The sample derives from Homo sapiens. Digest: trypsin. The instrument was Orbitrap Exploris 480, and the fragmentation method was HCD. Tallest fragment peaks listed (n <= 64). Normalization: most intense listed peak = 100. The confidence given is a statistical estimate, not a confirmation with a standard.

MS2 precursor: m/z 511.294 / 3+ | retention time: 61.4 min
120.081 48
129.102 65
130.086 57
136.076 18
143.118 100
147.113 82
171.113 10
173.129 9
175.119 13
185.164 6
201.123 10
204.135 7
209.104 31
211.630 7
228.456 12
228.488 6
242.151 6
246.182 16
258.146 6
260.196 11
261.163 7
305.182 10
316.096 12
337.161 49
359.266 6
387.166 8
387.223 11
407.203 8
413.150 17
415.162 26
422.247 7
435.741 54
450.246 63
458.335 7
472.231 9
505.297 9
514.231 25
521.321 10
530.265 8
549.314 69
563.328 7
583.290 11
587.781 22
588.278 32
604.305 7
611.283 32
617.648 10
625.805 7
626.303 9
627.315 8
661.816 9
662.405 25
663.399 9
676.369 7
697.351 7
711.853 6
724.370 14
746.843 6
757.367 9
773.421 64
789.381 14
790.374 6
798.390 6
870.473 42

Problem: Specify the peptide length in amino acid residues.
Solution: 14 amino acid residues.

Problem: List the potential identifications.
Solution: {"AHQLVLPPCDVVIK": "high, 99%"}

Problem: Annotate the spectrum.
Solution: {"147.113": "y1", "260.196": "y2", "359.266": "y3", "458.335": "y4", "676.369": "y6", "773.421": "y7", "870.473": "y8", "435.741": "y8 2+", "209.104": "b2", "337.161": "b3", "450.246": "b4", "549.314": "b5", "129.102": "y1-H2O", "130.086": "y1-NH3", "422.247": "a4", "521.321": "a5", "242.151": "internal-QL", "316.096": "internal-PCD", "413.150": "internal-PPCD", "415.162": "internal-PCDV", "514.231": "internal-PCDVV", "611.283": "internal-PPCDVV", "627.315": "internal-PCDVVI"}

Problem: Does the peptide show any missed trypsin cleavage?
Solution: There are none.

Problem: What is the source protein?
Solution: Constitutive coactivator of PPAR-gamma-like protein 1 (FAM120A, Q9NZB2), residues 271 to 284; number of other genes with the same peptide: 1.